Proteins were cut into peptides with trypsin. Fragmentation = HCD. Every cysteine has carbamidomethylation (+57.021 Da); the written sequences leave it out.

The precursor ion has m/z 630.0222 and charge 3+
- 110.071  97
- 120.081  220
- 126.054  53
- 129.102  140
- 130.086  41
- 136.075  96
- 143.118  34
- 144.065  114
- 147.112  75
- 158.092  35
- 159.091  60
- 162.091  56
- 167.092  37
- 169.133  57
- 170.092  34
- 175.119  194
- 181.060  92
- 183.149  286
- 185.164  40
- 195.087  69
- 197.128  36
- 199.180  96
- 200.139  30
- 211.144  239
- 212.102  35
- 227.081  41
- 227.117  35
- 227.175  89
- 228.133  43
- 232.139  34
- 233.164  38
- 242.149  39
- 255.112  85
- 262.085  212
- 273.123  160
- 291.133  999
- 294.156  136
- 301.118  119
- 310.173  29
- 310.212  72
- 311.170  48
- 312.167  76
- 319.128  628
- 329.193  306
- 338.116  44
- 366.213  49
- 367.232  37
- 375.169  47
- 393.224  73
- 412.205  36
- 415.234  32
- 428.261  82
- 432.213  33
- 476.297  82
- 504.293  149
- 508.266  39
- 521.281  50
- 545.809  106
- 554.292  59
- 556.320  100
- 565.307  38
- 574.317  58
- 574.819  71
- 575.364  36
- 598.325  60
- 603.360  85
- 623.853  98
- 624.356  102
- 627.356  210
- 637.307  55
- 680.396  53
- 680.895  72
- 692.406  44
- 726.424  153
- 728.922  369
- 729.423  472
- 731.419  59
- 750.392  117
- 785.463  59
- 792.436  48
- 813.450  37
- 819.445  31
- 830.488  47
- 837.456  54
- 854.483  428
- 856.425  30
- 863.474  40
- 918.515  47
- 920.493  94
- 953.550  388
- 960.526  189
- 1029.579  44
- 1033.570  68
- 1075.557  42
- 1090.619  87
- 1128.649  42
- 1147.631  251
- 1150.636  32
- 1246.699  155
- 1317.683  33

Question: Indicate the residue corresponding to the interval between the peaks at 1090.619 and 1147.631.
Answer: Gap: 57.012 | Match: glycine (G) | Residue mass: 57.021

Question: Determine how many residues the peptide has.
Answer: It has 17 residues.

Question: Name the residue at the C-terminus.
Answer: R, arginine.

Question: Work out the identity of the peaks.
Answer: y1 +R = 175.119, y2 +G = 232.139, y3 +P = 329.193, y4 +V = 428.261, y5 +Q = 556.320, y6 +A = 627.356, y7 +V = 726.424, y8 +Q = 854.483, y9 +V = 953.550, y10 +H = 1090.619, y10++ = 545.809, y11 +G = 1147.631, y11++ = 574.317, y12 +V = 1246.699, y12++ = 623.853, y13++ +I = 680.396, y14++ +P = 728.922, y15++ +L = 785.463, b2 +(+42.01)-EF = 319.128, b3 +L = 432.213, y1-NH3 = 158.092, y3-NH3 = 312.167, y8-NH3 = 837.456, b2-H2O = 301.118, a1 = 144.065, a2 = 291.133, internal GH-CO = 167.092, internal VP-CO = 169.133, internal LP-CO = 183.149, internal GH = 195.087, internal VP = 197.128, internal VQ-CO = 200.139, internal LP = 211.144, internal VQ = 228.133, internal VGH = 294.156, internal PIV = 310.212, internal PIVG = 367.232, internal VGHV = 393.224, internal PIVGH = 504.293, internal PIVGHV = 603.360, immonium H = 110.071, immonium F = 120.081, y11++ M+1 = 574.819, y12++ M+1 = 624.356, y13++ M+1 = 680.895, y14++ M+1 = 729.423

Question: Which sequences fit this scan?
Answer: (+42.01)-EFLPIVGHVQVAQVPGR
Certainty: 0.99

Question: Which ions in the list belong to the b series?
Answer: b2 and b3.

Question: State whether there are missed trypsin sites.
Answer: None present.